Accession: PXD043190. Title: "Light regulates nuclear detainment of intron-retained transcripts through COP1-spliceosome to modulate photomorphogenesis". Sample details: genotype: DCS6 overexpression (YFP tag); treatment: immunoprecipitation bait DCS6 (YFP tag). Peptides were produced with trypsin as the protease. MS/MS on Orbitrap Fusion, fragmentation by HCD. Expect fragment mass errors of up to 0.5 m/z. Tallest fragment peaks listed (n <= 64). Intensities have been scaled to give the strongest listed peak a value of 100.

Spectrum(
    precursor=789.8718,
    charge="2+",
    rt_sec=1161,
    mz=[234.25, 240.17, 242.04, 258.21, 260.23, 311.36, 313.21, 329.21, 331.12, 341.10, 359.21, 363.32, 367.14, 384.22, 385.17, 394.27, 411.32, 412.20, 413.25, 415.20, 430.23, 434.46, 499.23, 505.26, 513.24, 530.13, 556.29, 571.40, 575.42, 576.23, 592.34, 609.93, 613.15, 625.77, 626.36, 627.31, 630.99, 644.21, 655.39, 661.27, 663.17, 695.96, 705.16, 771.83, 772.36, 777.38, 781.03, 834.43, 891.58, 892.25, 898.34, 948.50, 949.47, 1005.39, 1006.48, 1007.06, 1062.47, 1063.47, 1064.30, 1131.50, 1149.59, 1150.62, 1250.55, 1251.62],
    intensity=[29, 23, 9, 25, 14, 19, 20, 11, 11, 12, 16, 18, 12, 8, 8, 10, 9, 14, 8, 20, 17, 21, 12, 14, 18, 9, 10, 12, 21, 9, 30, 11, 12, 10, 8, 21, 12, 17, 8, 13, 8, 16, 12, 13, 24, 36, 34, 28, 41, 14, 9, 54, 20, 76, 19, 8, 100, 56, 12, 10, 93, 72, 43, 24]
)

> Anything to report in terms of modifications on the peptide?
None to report.

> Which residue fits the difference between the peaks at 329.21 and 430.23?
The match is threonine (T): gap 101.02, residue mass 101.05.

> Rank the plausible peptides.
VASATSGGGGGGGASAAESK, probability 99%

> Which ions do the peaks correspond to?
mz,ion
234.25,y2
240.17,b3-H2O
258.21,b3
329.21,b4
363.32,y3
412.20,b5-H2O
430.23,b5
499.23,b6-H2O
505.26,y5
556.29,b7-H2O
592.34,y6
705.16,y18²⁺
777.38,y9
781.03,precursor-H2O²⁺
834.43,y10
891.58,y11
948.50,y12
949.47,y12 13C
1005.39,y13
1006.48,y13 13C
1062.47,y14
1063.47,y14 13C
1149.59,y15
1150.62,y15 13C
1250.55,y16
1251.62,y16 13C

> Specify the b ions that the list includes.
b3, b4 and b5.

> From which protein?
Large ribosomal subunit protein P2y (RPP2B, Q9SLF7), residues 75 to 94.

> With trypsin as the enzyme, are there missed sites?
There are none.

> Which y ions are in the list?
y2, y3, y5, y6, y9, y10, y11, y12, y13, y14, y15, y16 and y18.